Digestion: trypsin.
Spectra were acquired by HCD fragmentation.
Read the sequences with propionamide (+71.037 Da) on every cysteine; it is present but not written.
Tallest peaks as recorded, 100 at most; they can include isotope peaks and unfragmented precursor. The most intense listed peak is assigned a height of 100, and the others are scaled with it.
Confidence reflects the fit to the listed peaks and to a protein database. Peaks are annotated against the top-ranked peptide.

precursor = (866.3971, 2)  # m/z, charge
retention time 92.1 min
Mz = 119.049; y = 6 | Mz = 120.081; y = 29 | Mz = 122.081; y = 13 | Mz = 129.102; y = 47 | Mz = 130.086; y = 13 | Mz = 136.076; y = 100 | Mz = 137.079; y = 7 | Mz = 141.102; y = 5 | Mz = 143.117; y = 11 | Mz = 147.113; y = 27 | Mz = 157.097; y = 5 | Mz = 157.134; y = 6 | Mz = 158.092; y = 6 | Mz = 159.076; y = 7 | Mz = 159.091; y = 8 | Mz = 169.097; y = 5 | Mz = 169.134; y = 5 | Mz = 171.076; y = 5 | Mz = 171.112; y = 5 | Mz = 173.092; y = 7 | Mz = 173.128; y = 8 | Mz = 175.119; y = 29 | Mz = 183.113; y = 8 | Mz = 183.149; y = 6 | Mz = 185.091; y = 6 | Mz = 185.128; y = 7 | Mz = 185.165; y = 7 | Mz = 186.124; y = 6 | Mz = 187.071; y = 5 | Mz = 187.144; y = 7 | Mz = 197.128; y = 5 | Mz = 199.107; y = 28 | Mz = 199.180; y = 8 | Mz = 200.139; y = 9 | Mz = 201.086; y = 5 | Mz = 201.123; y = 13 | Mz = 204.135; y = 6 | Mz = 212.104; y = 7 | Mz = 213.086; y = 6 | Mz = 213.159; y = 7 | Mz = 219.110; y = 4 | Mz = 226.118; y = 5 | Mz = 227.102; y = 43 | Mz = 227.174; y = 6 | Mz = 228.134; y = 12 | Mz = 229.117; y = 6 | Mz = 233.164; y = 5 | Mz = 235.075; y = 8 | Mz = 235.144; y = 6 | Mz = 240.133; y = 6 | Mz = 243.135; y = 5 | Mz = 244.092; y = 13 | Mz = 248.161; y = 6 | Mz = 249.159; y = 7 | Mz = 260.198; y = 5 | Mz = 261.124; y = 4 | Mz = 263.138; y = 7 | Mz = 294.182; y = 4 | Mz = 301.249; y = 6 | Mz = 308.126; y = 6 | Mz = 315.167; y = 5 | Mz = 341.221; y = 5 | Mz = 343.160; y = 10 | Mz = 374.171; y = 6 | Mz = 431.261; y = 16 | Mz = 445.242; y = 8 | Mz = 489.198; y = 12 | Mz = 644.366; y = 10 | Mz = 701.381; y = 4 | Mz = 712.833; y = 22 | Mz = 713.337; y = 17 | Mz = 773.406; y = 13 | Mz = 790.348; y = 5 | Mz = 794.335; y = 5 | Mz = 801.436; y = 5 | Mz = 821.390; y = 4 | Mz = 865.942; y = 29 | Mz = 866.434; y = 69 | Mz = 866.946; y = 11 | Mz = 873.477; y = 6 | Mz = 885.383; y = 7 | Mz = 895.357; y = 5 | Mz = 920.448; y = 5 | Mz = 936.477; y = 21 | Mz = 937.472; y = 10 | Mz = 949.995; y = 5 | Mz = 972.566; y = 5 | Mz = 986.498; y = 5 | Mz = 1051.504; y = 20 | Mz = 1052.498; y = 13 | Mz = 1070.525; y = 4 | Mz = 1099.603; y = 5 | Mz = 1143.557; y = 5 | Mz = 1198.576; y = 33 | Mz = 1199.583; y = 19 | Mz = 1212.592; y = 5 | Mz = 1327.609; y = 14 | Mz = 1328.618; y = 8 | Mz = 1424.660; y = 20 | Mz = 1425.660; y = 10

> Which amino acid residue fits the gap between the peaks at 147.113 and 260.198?
The step is 113.085; leucine or isoleucine (L/I) has residue mass 113.084 and matches it.

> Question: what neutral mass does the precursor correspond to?
Applying (m/z − 1.00728) × 2 yields 1730.780 Da.

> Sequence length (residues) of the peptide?
Residues: 15.

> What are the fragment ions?
147.113 → y1
260.198 → y2
431.261 → y4
644.366 → y6
773.406 → y7
936.477 → y8
1051.504 → y9
1198.576 → y10
1327.609 → y11
1424.660 → y12
712.833 → y12^2
308.126 → b3
129.102 → y1-18
130.086 → y1-17
343.160 → int. ENV
374.171 → int. PEF
489.198 → int. PEFD
120.081 → imm. F
136.076 → imm. Y
137.079 → imm. Y 13C
713.337 → y12^2 13C
937.472 → y8 13C
1052.498 → y9 13C
1199.583 → y10 13C
1328.618 → y11 13C
1425.660 → y12 13C

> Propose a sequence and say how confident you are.
SGYPEFDYENVGNIK (prob. 0.99)

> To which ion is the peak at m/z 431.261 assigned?
Identity of m/z 431.261: y4 - the last 4 residues (GNIK), charge 1+.

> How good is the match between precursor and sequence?
The m/z calculates to 866.3967, so the error is +0.5 ppm.

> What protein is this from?
serine O-acetyltransferase (PANT1444_LOCUS518, A0A7S0DXJ4, Phaeocystis antarctica), residues 29 to 43.

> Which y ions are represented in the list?
y1, y2, y4, y6, y7, y8, y9, y10, y11 and y12.